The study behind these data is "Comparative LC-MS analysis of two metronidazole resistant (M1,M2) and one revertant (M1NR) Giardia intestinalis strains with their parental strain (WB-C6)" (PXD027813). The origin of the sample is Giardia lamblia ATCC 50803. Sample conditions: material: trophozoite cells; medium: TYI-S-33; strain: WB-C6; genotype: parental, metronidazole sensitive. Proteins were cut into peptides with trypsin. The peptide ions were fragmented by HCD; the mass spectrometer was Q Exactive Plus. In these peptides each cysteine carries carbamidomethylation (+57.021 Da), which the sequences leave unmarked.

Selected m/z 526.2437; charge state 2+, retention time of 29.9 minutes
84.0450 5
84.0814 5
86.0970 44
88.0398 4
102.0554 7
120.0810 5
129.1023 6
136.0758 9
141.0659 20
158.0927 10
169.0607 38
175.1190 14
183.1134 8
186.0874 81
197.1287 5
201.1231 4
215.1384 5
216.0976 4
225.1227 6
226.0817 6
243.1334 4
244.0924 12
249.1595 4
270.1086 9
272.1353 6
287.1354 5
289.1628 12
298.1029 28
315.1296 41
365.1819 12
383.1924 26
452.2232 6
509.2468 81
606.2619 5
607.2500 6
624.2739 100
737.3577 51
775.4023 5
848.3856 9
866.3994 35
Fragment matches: 175.1190: y1 +R; 289.1628: y2 +N; 452.2232: y3 +Y; 509.2468: y4 +G; 624.2739: y5 +D; 737.3577: y6 +L; 866.3994: y7 +E; 186.0874: b2 +AN; 315.1296: b3 +E; 272.1353: y2-NH3; 606.2619: y5-H2O; 607.2500: y5-NH3; 848.3856: y7-H2O; 169.0607: b2-NH3; 298.1029: b3-NH3; 158.0927: a2; 287.1354: a3; 215.1384: internal EL-CO; 216.0976: internal NE-CO; 225.1227: internal EL-H2O; 226.0817: internal NE-H2O; 243.1334: internal EL; 244.0924: internal NE; 84.0450: imm E-H2O; 86.0970: imm L/I; 88.0398: imm D; 102.0554: imm E; 136.0758: imm Y
ID: ANELDGYNR
Posterior probability: 99%
Theoretical neutral mass: 1050.4730 Da | Precursor error: -0.2 ppm | Backbone bonds with an ion: 7 of 8 | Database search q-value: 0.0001 | Protein: Median body protein (GL50803_0016343, A8BER9) | Protein positions: 626-634 | Order not fixed by the main ion series: A1-N2